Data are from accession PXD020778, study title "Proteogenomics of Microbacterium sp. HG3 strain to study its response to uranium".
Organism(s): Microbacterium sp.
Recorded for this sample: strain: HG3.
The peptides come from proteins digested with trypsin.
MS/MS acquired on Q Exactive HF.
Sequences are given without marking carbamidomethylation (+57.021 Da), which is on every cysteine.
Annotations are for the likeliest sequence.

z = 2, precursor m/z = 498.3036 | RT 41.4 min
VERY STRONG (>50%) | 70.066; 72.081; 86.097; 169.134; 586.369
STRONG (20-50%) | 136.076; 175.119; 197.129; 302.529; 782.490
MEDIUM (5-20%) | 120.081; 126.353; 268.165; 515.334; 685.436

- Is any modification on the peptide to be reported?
  No modification to report.

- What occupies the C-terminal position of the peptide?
  Arginine (R).

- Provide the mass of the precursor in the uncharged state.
  It comes to 994.593 Da, via (m/z − 1.00728) × 2.

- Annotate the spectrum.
  - 70.066: P immonium
- 72.081: V immonium
- 86.097: L/I immonium
- 169.134: VP-CO internal
- 175.119: y1
- 197.129: VP internal
- 268.165: PVA internal
- 515.334: y5
- 586.369: y6
- 685.436: y7
- 782.490: y8

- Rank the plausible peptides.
  GGVPVAAIGVR (high, 99%)

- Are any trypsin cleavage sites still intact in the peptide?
  No.